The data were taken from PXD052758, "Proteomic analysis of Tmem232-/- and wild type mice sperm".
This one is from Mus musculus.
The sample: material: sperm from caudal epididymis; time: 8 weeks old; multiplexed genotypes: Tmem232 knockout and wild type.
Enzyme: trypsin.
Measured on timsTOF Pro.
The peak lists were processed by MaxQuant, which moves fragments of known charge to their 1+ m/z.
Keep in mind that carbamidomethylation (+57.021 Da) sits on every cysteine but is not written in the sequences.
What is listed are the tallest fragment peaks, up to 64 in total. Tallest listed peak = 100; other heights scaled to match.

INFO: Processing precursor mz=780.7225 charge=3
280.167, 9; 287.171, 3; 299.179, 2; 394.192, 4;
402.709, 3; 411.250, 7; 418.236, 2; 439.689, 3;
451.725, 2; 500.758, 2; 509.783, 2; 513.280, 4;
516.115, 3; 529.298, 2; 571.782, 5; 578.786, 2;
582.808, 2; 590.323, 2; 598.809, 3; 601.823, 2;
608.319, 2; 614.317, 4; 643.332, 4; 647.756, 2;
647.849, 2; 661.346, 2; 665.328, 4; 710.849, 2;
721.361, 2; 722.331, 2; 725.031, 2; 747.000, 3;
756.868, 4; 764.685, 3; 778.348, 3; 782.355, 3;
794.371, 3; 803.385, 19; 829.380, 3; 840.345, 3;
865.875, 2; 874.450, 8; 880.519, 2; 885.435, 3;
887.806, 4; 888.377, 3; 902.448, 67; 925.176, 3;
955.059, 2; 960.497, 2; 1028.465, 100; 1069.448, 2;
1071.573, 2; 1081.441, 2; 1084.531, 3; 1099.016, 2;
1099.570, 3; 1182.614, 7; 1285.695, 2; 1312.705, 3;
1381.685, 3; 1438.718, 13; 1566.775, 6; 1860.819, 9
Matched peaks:
mz,ion
513.280,y(5)
614.317,y(6)
1028.465,y(10)
1438.718,y(14)
803.385,b(8)
902.448,b(9)
451.725,b(9)++
1312.705,b(13)
710.849,y(14)-H2O++
885.435,b(9)-NH3
647.849,b(13)-H2O++
Peptide: RVCTTAGGVPVTLPSDDTPSGPR
Confidence: weak
Other candidates: none in contention
Observed mass: 2339.146 Da